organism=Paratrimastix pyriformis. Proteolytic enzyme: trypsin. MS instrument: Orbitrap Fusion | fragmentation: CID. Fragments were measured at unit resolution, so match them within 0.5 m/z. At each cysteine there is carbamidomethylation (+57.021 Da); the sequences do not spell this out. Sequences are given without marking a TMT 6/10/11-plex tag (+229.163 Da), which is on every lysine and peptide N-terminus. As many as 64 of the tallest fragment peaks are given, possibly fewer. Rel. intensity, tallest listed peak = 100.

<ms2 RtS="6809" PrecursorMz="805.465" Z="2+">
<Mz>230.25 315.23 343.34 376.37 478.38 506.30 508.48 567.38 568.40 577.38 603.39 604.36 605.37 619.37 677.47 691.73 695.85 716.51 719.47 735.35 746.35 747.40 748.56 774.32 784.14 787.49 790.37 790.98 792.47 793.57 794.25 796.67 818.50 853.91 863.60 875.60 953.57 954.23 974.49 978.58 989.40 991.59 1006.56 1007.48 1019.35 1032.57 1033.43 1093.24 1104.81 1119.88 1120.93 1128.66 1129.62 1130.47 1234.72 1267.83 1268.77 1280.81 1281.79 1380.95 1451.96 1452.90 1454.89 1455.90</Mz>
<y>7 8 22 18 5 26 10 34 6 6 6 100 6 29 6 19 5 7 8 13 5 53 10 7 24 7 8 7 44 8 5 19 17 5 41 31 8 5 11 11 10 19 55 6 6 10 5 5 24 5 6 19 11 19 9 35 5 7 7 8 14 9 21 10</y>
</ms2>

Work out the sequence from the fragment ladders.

The precursor ion at m/z 805.465 carries charge 2+, so its neutral mass is 1608.915 Da.

With water plus a proton (19.018) as the starting point, the y ladder from the C-terminus reads:
y1 376.37: +357.35 = K(+229.16)
y3 604.36: +227.99 = possibly D + L/I, or E + V, or M + P, or N + N
y4 735.35: +130.99 = M
y5 792.47: +57.12 = G
y6 863.60: +71.13 = A
y7 991.59: +127.99 = Q
y8 1104.81: +113.22 = L/I
y9 1267.83: +163.02 = Y
Delta mass, final y ion to intact peptide (MH+): 342.09 = L/I with the terminal +229.16

b ions, from the N-terminus, starting at a proton (1.007):
b1 343.34: +342.33 = L/I with the terminal +229.16
b2 506.30: +162.96 = Y
b3 619.37: +113.07 = L/I
b4 747.40: +128.03 = Q
b5 818.50: +71.10 = A
b6 875.60: +57.10 = G
b7 1006.56: +130.96 = M
b9 1234.72: +228.16 = possibly D + L/I, or E + V, or M + P, or N + N
Subtracting water and the last b ion from MH+: 357.19 = K(+229.16)

Combined: LYLQAGM[228.16]K. These steps give only the mass of each gap. Read L as L or I.

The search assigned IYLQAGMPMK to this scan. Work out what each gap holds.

228.16: PM, 228.093 by calculation
Its calculated mass is 1608.914 Da, and the precursor gives 1608.915.

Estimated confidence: very high
Peak annotations: 315.23 -> a1, 343.34 -> b1, 376.37 -> y1, 478.38 -> a2, 506.30 -> b2, 604.36 -> y3, 605.37 -> y3+i, 619.37 -> b3, 719.47 -> a4, 735.35 -> y4, 747.40 -> b4, 748.56 -> b4+i, 792.47 -> y5, 793.57 -> y5+i, 796.67 -> parent-H2O^2, 818.50 -> b5, 863.60 -> y6, 875.60 -> b6, 974.49 -> y7-NH3, 978.58 -> a7, 991.59 -> y7, 1006.56 -> b7, 1007.48 -> b7+i, 1104.81 -> y8, 1234.72 -> b9, 1267.83 -> y9, 1268.77 -> y9+i